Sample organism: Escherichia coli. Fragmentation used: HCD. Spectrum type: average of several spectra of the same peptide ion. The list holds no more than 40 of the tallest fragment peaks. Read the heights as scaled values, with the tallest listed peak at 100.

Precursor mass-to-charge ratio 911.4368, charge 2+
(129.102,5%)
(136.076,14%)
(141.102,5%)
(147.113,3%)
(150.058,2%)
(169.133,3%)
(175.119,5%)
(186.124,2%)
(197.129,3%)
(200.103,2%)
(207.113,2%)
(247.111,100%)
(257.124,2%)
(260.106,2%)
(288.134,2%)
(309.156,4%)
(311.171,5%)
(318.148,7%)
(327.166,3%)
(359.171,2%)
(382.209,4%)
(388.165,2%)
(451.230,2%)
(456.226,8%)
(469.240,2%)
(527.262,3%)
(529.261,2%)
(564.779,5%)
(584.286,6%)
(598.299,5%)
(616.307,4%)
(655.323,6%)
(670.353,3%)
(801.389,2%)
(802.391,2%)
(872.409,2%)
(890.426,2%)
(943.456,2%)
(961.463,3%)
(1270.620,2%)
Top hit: AAPAASFPVMQQAYAAPM (prob. 99%)
Modifications: none
Chemical formula: C82H124N20O23S2
Monoisotopic mass: 1820.8590 Da
Share of listed intensity explained: 78%
Bonds covered: 8 of 17
Protein's organism: Escherichia coli
Ions assigned: 136.076 imm Y; 150.058 y1; 169.133 internal-PV-CO; 197.129 internal-PV; 200.103 internal-QA; 247.111 y2; 257.124 internal-QQ; 260.106 internal-MQ; 311.171 b4; 318.148 y3; 327.166 internal-PAAS; 359.171 internal-VMQ; 382.209 b5; 388.165 internal-MQQ; 451.230 b6-H2O; 456.226 internal-PVMQ; 469.240 b6; 584.286 internal-PVMQQ; 598.299 b7-H2O; 616.307 b7; 655.323 internal-PVMQQA; 1270.620 b13